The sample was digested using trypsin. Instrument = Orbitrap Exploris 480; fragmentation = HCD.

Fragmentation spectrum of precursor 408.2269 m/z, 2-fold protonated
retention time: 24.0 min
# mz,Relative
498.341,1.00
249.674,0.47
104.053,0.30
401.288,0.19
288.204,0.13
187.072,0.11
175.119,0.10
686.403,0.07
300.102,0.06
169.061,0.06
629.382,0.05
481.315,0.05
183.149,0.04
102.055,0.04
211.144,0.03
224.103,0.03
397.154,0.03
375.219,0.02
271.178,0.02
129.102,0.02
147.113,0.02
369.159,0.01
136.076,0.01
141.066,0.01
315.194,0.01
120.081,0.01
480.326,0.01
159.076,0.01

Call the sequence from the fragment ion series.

Neutral mass 814.439 Da (precursor m/z 408.2269, 2+).

For the y series, read from the C-terminus and start from water plus a proton (19.018):
y1 175.119: +156.101 = R
y2 288.204: +113.085 = L/I
y3 401.288: +113.084 = L/I
y4 498.341: +97.053 = P
y5 629.382: +131.041 = M
y6 686.403: +57.021 = G
Gap from the last y ion to MH+: 129.04 = E

It matches EGMPLLR, which is 814.437 Da by calculation. Telling L from I takes more than these masses.

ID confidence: 99%
Fragment matches: 102.055 is a1 | 104.053 is immonium M | 159.076 is a2 | 169.061 is b2-H2O | 175.119 is y1 | 183.149 is int(PL-CO) | 187.072 is b2 | 211.144 is int(PL) | 249.674 is y4^2+ | 271.178 is y2-NH3 | 288.204 is y2 | 300.102 is b3-H2O | 315.194 is y5^2+ | 397.154 is b4-H2O | 401.288 is y3 | 481.315 is y4-NH3 | 498.341 is y4 | 629.382 is y5 | 686.403 is y6